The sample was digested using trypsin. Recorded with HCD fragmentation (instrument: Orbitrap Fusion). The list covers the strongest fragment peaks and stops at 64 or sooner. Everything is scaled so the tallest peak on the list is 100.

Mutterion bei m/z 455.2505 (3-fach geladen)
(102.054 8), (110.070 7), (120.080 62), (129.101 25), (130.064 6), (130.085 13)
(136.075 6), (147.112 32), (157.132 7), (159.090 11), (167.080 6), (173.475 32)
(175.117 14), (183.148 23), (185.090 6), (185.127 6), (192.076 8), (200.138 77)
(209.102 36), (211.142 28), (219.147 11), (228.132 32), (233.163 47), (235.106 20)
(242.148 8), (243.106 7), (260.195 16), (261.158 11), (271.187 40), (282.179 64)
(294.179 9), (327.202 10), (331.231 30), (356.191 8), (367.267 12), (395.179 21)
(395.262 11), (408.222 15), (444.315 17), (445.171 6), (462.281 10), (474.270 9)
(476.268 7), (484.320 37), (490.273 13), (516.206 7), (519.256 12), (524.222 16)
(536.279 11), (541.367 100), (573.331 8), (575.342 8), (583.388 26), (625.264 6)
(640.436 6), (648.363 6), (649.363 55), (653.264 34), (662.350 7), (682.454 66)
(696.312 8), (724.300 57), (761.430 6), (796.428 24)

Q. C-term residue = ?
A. K, lysine.

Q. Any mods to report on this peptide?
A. No reportable modification.

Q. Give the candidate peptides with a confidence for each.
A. AHWEEAVPLALK 0.99

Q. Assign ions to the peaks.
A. imm(E) at 102.054; imm(H) at 110.070; y1-H2O at 129.101; y1-NH3 at 130.085; y1 at 147.112; imm(W) at 159.090; b2 at 209.102; y2 at 260.195; y5²⁺ at 271.187; int PLA at 282.179; y3 at 331.231; b3 at 395.179; int PLAL at 395.262; y4 at 444.315; int WEE at 445.171; int WEEA at 516.206; b4 at 524.222; y5 at 541.367; a5 at 625.264; y6 at 640.436; b5 at 653.264; b6 at 724.300
Apparently also in the isolation window: LFLQNFK [z=2] - b2 at 261.158; y2 at 294.179; y3 at 408.222; y4 at 536.279; y5 at 649.363; y6 at 796.428